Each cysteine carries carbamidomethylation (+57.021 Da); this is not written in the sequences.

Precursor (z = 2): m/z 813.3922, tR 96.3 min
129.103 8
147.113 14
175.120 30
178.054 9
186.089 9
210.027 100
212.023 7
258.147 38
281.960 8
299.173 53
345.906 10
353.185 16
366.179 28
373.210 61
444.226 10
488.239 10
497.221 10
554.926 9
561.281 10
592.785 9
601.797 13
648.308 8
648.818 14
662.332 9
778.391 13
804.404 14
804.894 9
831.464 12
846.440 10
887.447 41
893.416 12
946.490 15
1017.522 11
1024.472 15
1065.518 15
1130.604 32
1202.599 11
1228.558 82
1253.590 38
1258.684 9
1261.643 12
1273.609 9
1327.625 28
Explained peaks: 175.12 y1 +R | 778.39 y7 | 893.42 y8 +D | 1024.47 y9 +M | 1228.56 y11 +GF | 1327.63 y12 +V | 299.17 b3 +IGQ | 804.40 precursor-H2O 2+ | 804.89 precursor-NH3 2+
Assignment: IGQVGFMDEGQAAFR
Probability: 90%
PTMs: none; Elemental formula: C71H108N20O22S; Monoisotopic mass: 1624.7668 Da; Matched intensity: 29%; Bond coverage: 6 of 14; Residues the ladder does not order: I1-Q3, G5-F6, E9-F14
Probable co-eluting peptide: LDHMLADAGGMQLVR, 2+, precursor 813.91. Ions: 366.18 b3 | 497.22 b4 | 946.49 y9 | 1017.52 y10 | 1130.60 y11 | 1261.64 y12

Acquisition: Proteolysis was carried out with trypsin. Acquired on Q Exactive.